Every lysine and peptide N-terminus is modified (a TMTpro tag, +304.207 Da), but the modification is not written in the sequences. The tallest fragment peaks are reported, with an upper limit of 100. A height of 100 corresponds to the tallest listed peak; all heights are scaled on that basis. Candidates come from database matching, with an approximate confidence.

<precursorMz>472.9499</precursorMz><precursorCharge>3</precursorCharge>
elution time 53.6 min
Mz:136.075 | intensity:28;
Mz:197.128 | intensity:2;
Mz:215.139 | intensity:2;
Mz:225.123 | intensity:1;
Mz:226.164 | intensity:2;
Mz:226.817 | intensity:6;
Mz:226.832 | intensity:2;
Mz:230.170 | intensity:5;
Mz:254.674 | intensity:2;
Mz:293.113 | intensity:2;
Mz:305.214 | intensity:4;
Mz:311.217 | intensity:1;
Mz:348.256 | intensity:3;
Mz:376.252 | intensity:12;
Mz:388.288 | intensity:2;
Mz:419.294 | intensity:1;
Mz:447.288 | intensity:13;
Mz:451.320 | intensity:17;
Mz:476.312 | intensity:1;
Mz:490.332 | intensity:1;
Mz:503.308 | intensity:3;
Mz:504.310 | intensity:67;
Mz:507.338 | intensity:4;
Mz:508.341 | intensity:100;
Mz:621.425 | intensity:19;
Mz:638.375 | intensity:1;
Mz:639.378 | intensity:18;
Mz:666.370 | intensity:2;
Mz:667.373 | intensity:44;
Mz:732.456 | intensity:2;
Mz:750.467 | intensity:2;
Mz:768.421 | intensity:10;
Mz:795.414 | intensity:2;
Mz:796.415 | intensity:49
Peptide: AAGYELGK [99%]
Modified residues: only the fixed ones
Molecular formula: C52[13C]14H107N11[15N]4O18
Calculated mass: 1415.8270 Da
Fragment ions: 451.320 y1; 226.164 y1++; 508.341 y2; 254.674 y2++; 621.425 y3; 311.217 y3++; 750.467 y4; 376.252 b1; 447.288 b2; 504.310 b3; 667.373 b4; 796.415 b5; 490.332 y2-H2O; 732.456 y4-H2O; 348.256 a1; 419.294 a2; 476.312 a3; 639.378 a4; 768.421 a5; 293.113 int. YE; 136.075 imm(Y); 305.214 cleaved tag

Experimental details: Digestion protease: trypsin. Measured on Orbitrap Fusion Lumos.